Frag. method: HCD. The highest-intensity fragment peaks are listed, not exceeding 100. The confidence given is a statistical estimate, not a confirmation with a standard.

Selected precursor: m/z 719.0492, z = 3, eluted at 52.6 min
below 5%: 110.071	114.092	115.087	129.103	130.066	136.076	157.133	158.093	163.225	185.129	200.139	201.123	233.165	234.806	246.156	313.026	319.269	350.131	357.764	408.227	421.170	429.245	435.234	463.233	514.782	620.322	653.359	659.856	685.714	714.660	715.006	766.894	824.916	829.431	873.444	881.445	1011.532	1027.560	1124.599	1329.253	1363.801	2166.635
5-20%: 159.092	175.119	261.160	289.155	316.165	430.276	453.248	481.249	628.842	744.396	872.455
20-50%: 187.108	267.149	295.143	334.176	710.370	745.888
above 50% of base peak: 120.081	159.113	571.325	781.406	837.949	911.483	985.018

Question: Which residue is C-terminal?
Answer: Arginine [R].

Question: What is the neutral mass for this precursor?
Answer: 2154.126 Da, where the mass equals 3 times (m/z − 1.00728).

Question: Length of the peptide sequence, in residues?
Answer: 19 amino acid residues.

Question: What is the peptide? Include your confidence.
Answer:
1. SVFFLAAYDLRQGQEALAR, probability 0.99

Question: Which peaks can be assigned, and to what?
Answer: 120.081 immonium F, 136.076 immonium Y, 157.133 LA-CO internal, 158.093 y1-NH3, 159.113 a2, 175.119 y1, 185.129 LA internal, 187.108 b2, 233.165 FL-CO internal, 246.156 y2, 261.160 FL internal, 267.149 FF-CO internal, 295.143 FF internal, 316.165 b3-H2O, 334.176 b3, 350.131 AYD internal, 408.227 FFL internal, 421.170 AAYD internal, 430.276 y4, 463.233 b4-H2O, 514.782 y9++, 571.325 y10++, 620.322 y11-NH3++, 628.842 y11++, 710.370 y12++, 744.396 y7, 745.888 y13++, 781.406 y14++, 829.431 y15-NH3++, 837.949 y15++, 872.455 y8, 911.483 y16++, 985.018 y17++, 1011.532 y9-NH3

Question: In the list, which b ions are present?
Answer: b2 and b3.

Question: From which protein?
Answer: Tubulin-specific chaperone C (TBCC, Q15814), residues 101 to 119.

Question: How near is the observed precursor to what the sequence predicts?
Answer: The theoretical m/z is 719.0480, which gives an error of +1.7 ppm.

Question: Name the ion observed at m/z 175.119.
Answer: Ion y1 is the peak at m/z 175.119: the last residue (R), charge 1+.